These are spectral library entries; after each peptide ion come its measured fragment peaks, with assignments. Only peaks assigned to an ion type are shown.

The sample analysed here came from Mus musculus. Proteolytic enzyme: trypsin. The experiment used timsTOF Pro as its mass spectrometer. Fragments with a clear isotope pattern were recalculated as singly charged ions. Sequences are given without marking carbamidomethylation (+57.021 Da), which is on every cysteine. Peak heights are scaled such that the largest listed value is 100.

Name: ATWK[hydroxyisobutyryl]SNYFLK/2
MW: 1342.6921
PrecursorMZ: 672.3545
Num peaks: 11
341.162 6 b3-H2O+
407.263 7 y3+
555.291 3 b4-H2O+
570.335 7 y4+
573.304 7 b4+
577.796 7 y8-NH3++
684.370 3 y5+
771.402 78 y6+
985.535 39 y7+
1171.615 100 y8+
1272.658 18 y9+
How sure: strong, 90%